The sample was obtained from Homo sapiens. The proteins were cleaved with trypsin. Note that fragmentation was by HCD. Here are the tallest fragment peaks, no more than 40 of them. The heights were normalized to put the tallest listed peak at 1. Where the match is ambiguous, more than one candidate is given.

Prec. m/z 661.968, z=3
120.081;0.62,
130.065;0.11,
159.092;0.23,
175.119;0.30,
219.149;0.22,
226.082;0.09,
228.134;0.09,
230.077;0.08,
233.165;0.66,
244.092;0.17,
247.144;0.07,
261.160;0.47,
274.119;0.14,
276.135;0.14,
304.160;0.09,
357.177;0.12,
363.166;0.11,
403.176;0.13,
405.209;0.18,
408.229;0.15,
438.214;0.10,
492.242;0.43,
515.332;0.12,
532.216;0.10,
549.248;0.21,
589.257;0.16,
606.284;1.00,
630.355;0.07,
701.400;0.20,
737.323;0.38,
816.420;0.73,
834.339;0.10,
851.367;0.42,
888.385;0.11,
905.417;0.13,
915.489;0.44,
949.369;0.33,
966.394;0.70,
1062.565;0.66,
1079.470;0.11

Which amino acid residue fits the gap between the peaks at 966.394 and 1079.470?
Gap: 113.076 | Match: leucine or isoleucine (L/I) | Residue mass: 113.084

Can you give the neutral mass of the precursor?
1982.882 Da. Working: subtract the proton mass 1.00728 from the m/z, then multiply by 3.

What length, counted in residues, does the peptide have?
Residues: 16.

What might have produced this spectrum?
- WSFQLNELDNMNSTER - 99%

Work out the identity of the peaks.
120.081 [imm(F)], 159.092 [imm(W)], 175.119 [y1], 226.082 [int NE-H2O], 228.134 [int LN], 230.077 [int DN], 244.092 [int NE], 274.119 [b2], 276.135 [int FQ], 304.160 [y2], 357.177 [int LNE], 363.166 [int SFQ], 403.176 [b3-H2O], 405.209 [y3], 492.242 [y4], 532.216 [b4-NH3], 549.248 [b4], 589.257 [y5-NH3], 606.284 [y5], 737.323 [y6], 834.339 [y7-NH3], 851.367 [y7], 888.385 [b7-NH3], 905.417 [b7], 949.369 [y8-NH3], 966.394 [y8], 1079.470 [y9]

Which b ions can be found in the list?
b2, b4 and b7.

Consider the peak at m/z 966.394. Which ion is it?
m/z 966.394 represents y8, namely the last 8 residues (DNMNSTER), charge 1+.

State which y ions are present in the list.
y1, y2, y3, y4, y5, y6, y7, y8 and y9.